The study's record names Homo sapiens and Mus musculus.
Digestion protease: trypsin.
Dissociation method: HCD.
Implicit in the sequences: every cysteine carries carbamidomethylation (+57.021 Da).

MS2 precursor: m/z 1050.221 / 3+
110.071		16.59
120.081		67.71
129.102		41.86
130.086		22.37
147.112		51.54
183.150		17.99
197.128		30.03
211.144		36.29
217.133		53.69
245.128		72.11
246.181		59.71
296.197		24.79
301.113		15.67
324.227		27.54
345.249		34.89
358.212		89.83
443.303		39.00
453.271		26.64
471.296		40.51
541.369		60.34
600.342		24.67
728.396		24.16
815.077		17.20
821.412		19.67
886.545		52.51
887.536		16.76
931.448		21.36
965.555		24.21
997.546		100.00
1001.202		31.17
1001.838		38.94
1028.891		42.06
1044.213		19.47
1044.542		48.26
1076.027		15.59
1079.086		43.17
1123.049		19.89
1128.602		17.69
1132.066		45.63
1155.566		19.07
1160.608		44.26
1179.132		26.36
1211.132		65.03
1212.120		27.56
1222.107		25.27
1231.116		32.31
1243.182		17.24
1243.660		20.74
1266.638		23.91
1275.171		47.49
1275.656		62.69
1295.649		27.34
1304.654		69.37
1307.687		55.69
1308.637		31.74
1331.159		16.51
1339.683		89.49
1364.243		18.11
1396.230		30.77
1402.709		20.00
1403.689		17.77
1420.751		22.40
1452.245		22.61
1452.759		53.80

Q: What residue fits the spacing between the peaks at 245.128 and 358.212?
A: A residue mass of 113.084, that of leucine or isoleucine (L/I), matches the observed gap of 113.084.

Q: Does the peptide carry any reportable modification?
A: Yes, it carries oxidation on M15.

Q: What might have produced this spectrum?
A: FPLIEQTYYPNHREM(ox)LTLPTFPVVVK
How sure: 98%
Other possibilities: nothing close

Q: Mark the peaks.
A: 110.071 (imm. H); 120.081 (imm. F); 129.102 (y1-H2O); 130.086 (y1-NH3); 147.112 (y1); 183.150 (internal PL-CO); 197.128 (internal PV); 211.144 (internal PL); 217.133 (a2); 245.128 (b2); 246.181 (y2); 296.197 (internal PVV); 324.227 (internal PLI); 345.249 (y3); 358.212 (b3); 443.303 (a4); 453.271 (internal PLIE); 471.296 (b4); 541.369 (y5); 600.342 (b5); 728.396 (b6); 821.412 (b13-H2O^2+); 886.545 (y8); 965.555 (y17-CH4SO^2+); 997.546 (y17^2+); 1001.202 (y25^3+); 1028.891 (precursor-CH4SO^3+); 1044.213 (precursor-H2O^3+); 1044.542 (precursor-NH3^3+); 1079.086 (y18^2+); 1123.049 (b18-H2O^2+); 1132.066 (b18^2+); 1155.566 (b9); 1160.608 (y19^2+); 1179.132 (y20-CH4SO^2+); 1211.132 (y20^2+); 1222.107 (b20-H2O^2+); 1231.116 (b20^2+); 1266.638 (y21-NH3^2+); 1275.171 (y21^2+); 1295.649 (b21-H2O^2+); 1304.654 (b21^2+); 1307.687 (y22-CH4SO^2+); 1331.159 (y22-NH3^2+); 1339.683 (y22^2+); 1396.230 (y23^2+); 1402.709 (b23^2+); 1452.245 (b24^2+); 1452.759 (y24^2+)